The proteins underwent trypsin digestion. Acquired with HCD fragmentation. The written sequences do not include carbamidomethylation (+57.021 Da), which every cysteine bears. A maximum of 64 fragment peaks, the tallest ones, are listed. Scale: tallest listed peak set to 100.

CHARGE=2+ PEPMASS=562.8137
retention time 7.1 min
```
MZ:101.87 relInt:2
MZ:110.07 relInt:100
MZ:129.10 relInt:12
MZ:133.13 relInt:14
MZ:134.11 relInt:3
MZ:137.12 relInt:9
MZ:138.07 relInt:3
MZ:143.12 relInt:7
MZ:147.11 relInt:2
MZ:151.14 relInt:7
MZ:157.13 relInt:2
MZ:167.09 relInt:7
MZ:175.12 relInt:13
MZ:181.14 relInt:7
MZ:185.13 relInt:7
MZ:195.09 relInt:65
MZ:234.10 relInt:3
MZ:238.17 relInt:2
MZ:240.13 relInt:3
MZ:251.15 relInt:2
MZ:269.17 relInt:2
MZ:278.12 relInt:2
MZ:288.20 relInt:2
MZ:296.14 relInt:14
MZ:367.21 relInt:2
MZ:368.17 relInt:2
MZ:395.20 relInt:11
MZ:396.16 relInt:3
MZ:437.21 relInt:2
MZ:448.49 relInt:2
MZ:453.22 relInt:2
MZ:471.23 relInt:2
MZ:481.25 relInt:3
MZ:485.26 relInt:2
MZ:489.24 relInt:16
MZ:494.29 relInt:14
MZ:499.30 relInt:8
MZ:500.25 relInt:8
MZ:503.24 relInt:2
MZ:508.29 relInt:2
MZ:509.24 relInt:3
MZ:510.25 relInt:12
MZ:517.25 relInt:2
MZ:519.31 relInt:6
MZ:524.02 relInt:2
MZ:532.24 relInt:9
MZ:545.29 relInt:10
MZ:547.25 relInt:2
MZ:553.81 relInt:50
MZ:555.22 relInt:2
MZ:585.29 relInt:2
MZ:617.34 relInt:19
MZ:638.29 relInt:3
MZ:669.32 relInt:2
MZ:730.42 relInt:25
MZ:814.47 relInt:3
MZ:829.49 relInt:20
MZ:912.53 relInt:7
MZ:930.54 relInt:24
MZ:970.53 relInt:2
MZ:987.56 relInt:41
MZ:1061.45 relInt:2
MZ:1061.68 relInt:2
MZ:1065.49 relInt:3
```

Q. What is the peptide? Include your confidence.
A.
1. HGTVIKGQER (secure, 99%)

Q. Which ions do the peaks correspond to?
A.
110.07,Imm-H
167.09,a2+
175.12,y1+
195.09,b2+
278.12,b3-H2O+
296.14,b3+
367.21,a4+
395.20,b4+
489.24,y4+
494.29,y9++
508.29,b5+
553.81,precursor-H2O++
617.34,y5+
730.42,y6+
829.49,y7+
912.53,y8-H2O+
930.54,y8+
970.53,y9-NH3+
987.56,y9+

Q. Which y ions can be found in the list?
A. y1, y4, y5, y6, y7, y8 and y9.

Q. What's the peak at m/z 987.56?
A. m/z 987.56 corresponds to y9+, i.e. the last 9 residues (GTVIKGQER), charge 1+.

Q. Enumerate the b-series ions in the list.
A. b2, b3, b4 and b5.